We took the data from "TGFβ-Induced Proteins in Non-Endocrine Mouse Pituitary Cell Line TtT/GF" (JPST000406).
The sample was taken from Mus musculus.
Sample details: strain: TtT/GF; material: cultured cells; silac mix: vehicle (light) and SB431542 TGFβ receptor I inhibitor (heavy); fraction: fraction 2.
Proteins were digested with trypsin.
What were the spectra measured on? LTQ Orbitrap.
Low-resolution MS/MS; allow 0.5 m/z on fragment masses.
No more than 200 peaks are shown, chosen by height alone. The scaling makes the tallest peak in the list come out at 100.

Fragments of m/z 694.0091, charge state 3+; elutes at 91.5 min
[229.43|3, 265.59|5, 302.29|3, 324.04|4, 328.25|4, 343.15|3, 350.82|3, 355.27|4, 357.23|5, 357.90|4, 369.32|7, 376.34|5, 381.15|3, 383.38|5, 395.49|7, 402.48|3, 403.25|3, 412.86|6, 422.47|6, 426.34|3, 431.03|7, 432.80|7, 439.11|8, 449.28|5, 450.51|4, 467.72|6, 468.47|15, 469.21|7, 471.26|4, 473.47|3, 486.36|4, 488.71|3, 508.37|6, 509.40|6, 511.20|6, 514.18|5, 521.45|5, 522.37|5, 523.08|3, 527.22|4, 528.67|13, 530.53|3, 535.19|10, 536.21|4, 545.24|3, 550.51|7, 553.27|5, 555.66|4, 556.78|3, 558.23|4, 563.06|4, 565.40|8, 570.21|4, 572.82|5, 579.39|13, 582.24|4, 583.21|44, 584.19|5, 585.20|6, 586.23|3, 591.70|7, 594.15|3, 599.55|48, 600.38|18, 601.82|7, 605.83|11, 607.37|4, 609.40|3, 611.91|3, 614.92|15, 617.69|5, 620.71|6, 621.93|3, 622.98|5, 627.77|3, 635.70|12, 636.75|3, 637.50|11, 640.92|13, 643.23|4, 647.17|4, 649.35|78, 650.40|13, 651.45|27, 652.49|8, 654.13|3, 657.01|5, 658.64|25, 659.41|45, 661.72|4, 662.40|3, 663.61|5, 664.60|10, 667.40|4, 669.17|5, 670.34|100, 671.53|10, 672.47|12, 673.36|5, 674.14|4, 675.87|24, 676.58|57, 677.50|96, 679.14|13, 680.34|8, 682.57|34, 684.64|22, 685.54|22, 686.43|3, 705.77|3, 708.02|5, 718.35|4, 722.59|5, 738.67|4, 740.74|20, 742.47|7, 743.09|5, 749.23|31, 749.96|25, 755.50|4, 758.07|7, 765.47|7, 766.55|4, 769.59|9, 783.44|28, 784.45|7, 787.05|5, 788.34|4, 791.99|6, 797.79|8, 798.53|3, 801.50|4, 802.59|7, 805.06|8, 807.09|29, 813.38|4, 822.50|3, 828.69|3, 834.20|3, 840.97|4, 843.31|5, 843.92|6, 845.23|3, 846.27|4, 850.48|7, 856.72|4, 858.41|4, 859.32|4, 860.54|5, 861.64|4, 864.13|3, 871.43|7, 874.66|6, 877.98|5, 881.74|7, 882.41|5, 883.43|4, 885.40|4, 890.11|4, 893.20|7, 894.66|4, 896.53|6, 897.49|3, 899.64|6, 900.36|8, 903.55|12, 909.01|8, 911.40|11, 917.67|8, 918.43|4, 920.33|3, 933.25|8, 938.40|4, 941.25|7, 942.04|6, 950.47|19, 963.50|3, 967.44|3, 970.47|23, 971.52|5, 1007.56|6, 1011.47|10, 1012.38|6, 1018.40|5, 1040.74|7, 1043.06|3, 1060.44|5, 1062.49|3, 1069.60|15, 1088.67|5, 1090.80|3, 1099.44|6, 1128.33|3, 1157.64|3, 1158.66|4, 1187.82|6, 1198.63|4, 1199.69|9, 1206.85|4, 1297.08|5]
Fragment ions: y4 583.21, y5 +S 670.34, y6 +L 783.44, y8 +EV 1011.47, y10^2 +VV 605.83, b7 871.43, b8 +V 970.47, b9 +V 1069.60, b9^2 535.19, b10 +E 1198.63, b10^2 599.55, b11^2 +V 649.35, b13^2 +LS 749.23, b14^2 +D 807.09, b15^2 +W 900.36, b16^2 +T 950.47, y4-H2O 565.40, y4 M+1 584.19, y5 M+1 671.53, y6 M+1 784.45, b8 M+1 971.52, y8 M+1 1012.38
Candidate: VFEDHENVVEVLSDWTR(+6) (0.99)
PTMs: a heavy SILAC label on R17
Chemical formula: C86[13C]6H136N24O31
Organism: Mus musculus
Observed mass: 2079.005 Da